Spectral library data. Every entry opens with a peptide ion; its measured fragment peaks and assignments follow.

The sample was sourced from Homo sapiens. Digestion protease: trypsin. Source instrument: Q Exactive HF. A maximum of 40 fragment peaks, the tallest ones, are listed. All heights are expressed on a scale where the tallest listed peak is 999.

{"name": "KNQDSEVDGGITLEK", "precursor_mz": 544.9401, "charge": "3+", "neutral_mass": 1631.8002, "ms2": [[110.07, 90], [120.08, 204], [129.10, 276, "y1-H2O+"], [130.05, 66], [136.08, 74], [143.12, 103], [147.11, 238, "y1+"], [175.12, 279], [176.09, 208], [183.11, 80], [183.15, 128], [187.14, 999], [199.07, 75], [204.09, 63], [211.14, 125], [215.10, 91], [215.14, 294], [230.08, 67, "DGG internal"], [276.16, 151, "y2+"], [313.12, 59], [330.20, 88], [389.24, 106, "y3+"], [444.21, 72], [486.23, 206, "b4+"], [490.29, 348, "y4+"], [496.87, 91], [512.77, 115], [573.26, 119, "b5+"], [586.37, 143], [660.40, 87, "y6+"], [702.30, 532, "b6+"], [705.34, 66], [717.41, 308, "y7+"], [776.38, 63], [788.43, 104], [814.42, 83, "y8-H2O+"], [832.44, 466, "y8+"], [875.46, 901], [931.50, 61], [983.55, 229]]}
Probability correct: 0.99

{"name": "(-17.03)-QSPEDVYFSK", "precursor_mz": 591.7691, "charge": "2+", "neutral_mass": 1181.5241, "ms2": [[120.08, 133, "imm. F"], [129.10, 999, "y1-H2O+"], [136.08, 74, "imm. Y"], [147.11, 481, "y1+"], [183.15, 48], [199.11, 57], [215.10, 48], [234.15, 60, "y2+"], [244.13, 185], [246.18, 123], [327.18, 44], [342.13, 99], [343.20, 115], [347.23, 111], [492.74, 47, "y8++"], [494.30, 57], [495.30, 60], [544.27, 61, "y4+"], [582.33, 60], [582.82, 173], [595.35, 68], [596.35, 137], [687.37, 49], [724.39, 52], [725.39, 138], [726.39, 172], [834.44, 54], [835.45, 82], [837.47, 73], [838.47, 184], [839.48, 289], [887.42, 44, "y7+"], [889.49, 61], [936.50, 117], [938.55, 339], [1017.55, 46], [1035.57, 107], [1052.57, 106], [1053.57, 566], [1063.55, 46]]}
Probability correct: 0.99